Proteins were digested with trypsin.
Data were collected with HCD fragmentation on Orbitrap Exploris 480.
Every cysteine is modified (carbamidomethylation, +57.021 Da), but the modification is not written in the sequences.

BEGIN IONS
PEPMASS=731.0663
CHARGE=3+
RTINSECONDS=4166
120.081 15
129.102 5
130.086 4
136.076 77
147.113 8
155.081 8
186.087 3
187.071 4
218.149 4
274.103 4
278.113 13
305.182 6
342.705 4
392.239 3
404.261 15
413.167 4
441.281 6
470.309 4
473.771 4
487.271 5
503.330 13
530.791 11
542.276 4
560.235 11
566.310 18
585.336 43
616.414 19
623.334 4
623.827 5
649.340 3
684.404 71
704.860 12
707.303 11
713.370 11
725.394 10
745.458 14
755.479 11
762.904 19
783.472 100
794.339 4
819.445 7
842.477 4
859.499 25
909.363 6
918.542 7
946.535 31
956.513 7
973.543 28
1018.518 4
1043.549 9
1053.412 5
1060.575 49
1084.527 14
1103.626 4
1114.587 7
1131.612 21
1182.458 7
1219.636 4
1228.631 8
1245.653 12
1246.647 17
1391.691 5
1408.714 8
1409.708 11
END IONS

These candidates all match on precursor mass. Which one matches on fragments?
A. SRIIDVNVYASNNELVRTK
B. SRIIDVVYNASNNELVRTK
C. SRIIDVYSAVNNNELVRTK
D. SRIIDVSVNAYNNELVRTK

B. Matches among the b and y ions: 16 for A, 24 for B, 12 for C and 12 for D.

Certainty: confident
Fragment annotation: 129.102: y1-H2O, 130.086: y1-NH3, 136.076: Y immonium, 147.113: y1, 186.087: internal-NA, 278.113: internal-YN, 342.705: b6²⁺, 392.239: b7²⁺, 404.261: y3, 470.309: b4, 473.771: b8²⁺, 487.271: y8²⁺, 503.330: y4, 530.791: b9²⁺, 566.310: b10²⁺, 585.336: b5, 616.414: y5, 623.334: y11²⁺, 684.404: b6, 704.860: y12²⁺, 725.394: precursor-NH3³⁺, 745.458: y6, 755.479: a7, 783.472: b7, 842.477: y7-NH3, 859.499: y7, 918.542: a8, 946.535: b8, 956.513: y8-NH3, 973.543: y8, 1043.549: b9-NH3, 1060.575: b9, 1103.626: a10, 1114.587: b10-NH3, 1131.612: b10, 1228.631: y11-NH3, 1245.653: y11, 1246.647: y11 isotope, 1391.691: y12-NH3, 1408.714: y12, 1409.708: y12 isotope